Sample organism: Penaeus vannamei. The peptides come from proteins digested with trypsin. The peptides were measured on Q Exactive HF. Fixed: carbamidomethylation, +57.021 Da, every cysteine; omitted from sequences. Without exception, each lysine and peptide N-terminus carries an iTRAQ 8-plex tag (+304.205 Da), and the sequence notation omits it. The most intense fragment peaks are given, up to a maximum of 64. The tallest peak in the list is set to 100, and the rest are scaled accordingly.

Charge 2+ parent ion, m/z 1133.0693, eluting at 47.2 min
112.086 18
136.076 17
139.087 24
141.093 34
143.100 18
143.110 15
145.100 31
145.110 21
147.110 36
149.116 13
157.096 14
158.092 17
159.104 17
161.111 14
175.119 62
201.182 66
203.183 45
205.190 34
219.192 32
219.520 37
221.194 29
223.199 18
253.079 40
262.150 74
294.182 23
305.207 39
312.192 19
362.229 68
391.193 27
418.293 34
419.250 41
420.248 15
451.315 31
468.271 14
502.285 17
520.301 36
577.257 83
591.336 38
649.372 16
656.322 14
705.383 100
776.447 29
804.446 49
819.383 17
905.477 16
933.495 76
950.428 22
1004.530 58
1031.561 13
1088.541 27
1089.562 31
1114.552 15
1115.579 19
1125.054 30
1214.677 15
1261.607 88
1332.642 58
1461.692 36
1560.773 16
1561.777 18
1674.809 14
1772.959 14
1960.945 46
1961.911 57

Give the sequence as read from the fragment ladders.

The precursor at m/z 1133.0693 with charge 2+ has a neutral mass of 2264.124 Da.

Take water plus a proton (19.018) as the start and read the y series from the C-terminus:
y1 175.119: +156.101 = R
y2 262.150: +87.031 = S
y3 391.193: +129.043 = E
y 577.257: +186.064 = a mass that would fit W, or A + D, or E + G
y 819.383: +242.126 = a mass that would fit E + L/I
y 950.428: +131.045 = M
y 1261.607: +311.179 = a gap, left open
y 1332.642: +71.035 = A
y 1461.692: +129.050 = E
y 1560.773: +99.081 = V
y 1674.809: +114.036 = N
How far from the last y ion to MH+? 590.32 = a gap, left open

The b series is read from the N-terminus and starts from a proton (1.007):
b1 362.229: +361.222 = G with the terminal +304.21
b2 419.250: +57.021 = G
b3 520.301: +101.051 = T
b4 591.336: +71.035 = A
b5 705.383: +114.047 = N
b6 804.446: +99.063 = V
b7 933.495: +129.049 = E
b8 1004.530: +71.035 = A
b10 1214.677: +210.147 = a mass that would fit L/I + P

Given the precursor mass, the b ion at 1214.677 and the y ion at 950.428 break bonds that are 101.03 apart: T

Combined: GGTANVEA(210.147 Da)TM(242.126 Da)(186.064 Da)ESR. These steps give only the mass of each gap.

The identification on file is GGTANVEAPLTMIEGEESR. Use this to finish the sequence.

Gap 210.147 -> PL (210.137)
Gap 242.126 -> IE (242.127)
Gap 186.064 -> GE (186.064)
The peptide's calculated mass is 2264.126 Da.

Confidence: 99%
Peak identities: 175.119: y1+ +R, 262.150: y2+ +S, 391.193: y3+ +E, 577.257: y5+ +GE, 819.383: y7+ +IE, 950.428: y8+ +M, 1261.607: y11+ +PLT, 1332.642: y12+ +A, 1461.692: y13+ +E, 1560.773: y14+ +V, 1674.809: y15+ +N, 362.229: b1+ +G, 419.250: b2+ +G, 520.301: b3+ +T, 591.336: b4+ +A, 705.383: b5+ +N, 804.446: b6+ +V, 933.495: b7+ +E, 1004.530: b8+ +A, 1214.677: b10+ +PL, 158.092: y1-NH3+, 502.285: b3-H2O+, 294.182: internal PLT-H2O, 312.192: internal PLT, 112.086: R-NH3 immonium, 1561.777: y14+ isotope